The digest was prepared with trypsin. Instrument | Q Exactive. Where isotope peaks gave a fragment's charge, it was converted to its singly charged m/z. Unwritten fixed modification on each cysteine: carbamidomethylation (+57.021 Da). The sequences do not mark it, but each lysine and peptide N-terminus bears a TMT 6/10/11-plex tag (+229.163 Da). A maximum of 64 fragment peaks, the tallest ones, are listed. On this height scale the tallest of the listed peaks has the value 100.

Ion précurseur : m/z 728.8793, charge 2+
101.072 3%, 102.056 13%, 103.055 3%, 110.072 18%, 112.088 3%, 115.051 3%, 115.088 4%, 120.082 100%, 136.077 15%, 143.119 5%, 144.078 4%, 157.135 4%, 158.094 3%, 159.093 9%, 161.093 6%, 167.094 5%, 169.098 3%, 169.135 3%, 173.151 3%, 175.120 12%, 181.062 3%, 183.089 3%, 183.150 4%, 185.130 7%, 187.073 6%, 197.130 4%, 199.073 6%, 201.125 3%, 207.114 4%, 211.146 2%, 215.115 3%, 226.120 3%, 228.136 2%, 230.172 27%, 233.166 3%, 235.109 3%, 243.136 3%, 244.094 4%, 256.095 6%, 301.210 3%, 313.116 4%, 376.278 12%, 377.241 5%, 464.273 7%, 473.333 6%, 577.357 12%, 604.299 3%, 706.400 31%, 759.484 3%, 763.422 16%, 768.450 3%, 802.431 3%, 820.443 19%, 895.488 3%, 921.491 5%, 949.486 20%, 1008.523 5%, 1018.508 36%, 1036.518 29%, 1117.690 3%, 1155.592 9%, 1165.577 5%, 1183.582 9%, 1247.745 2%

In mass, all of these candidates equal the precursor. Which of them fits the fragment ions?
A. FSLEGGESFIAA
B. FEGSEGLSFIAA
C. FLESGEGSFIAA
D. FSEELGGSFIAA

A.

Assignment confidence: very strong
Ions assigned:
161.093,y2
377.241,b1
464.273,b2
577.357,b3
706.400,b4
763.422,b5
820.443,b6
949.486,b7
1036.518,b8
1183.582,b9
802.431,b6-H2O
1018.508,b8-H2O
1165.577,b9-H2O
921.491,a7
1008.523,a8
1155.592,a9
115.051,int GG
157.135,int IA-CO
185.130,int IA
187.073,int EG
201.125,int SL
207.114,int SF-CO
235.109,int SF
243.136,int LE
244.094,int EGG
102.056,immonium E
120.082,immonium F
230.172,intact tag